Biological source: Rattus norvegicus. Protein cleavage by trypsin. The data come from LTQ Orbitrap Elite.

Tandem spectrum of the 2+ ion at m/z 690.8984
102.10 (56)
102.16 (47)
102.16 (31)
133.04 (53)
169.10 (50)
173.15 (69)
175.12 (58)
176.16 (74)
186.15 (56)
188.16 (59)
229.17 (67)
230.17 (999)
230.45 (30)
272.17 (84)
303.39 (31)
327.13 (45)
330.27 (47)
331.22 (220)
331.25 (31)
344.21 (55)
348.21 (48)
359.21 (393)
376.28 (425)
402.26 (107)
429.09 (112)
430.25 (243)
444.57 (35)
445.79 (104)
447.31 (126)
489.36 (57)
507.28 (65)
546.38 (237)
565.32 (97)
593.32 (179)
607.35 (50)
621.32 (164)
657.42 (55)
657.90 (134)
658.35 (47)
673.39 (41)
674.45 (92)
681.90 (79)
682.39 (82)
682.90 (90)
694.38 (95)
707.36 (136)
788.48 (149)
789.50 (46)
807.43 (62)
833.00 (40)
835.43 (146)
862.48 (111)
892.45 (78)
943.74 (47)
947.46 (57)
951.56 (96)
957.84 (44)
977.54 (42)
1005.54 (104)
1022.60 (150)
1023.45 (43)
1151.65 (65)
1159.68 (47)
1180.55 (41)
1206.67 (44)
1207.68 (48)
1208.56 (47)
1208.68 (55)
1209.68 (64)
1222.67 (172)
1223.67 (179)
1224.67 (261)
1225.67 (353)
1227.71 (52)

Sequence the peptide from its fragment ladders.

A precursor at m/z 690.8984 with charge 2+ means a neutral mass of 1379.782 Da.

y ions in order from the C-terminus, measured from water plus a proton (19.018):
y1 376.28: +357.26 = K(+229.16)
y2 489.36: +113.08 = L/I
y3 546.38: +57.02 = G
y4 674.45: +128.07 = Q
y5 788.48: +114.03 = N
Step from the final y ion to the whole peptide (MH+): 592.31 = a gap, left open

Here is the b series, read from the N-terminus and starting from a proton (1.007):
b1 359.21: +358.20 = E with the terminal +229.16
b2 430.25: +71.04 = A
b3 593.32: +163.07 = Y
b4 707.36: +114.04 = N
b5 835.43: +128.07 = Q
b6 892.45: +57.02 = G
Gap between the last b ion and the whole peptide (MH+, less water): 470.33 = a gap, perhaps K(+229.16) + L/I

Match: [TMT6plex]-EAYNQGLK[TMT6plex], calculated mass 1379.781 Da. Telling L from I takes more than these masses.

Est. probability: 0.99
Assignments:
whole tag 230.17
y1 376.28
b1 359.21
b2 430.25
y3 546.38
a1 331.22
b3 593.32
y7 1022.60
y5 788.48
b5 835.43
b4 707.36
a2 402.26
y7-NH3 1005.54
a3 565.32
y6 951.56
y4 674.45
prec-NH3(2+) isotope 682.90
prec-NH3(2+) 682.39
prec-H2O(2+) 681.90
b6 892.45
a5 807.43
y2 489.36
y4-NH3 657.42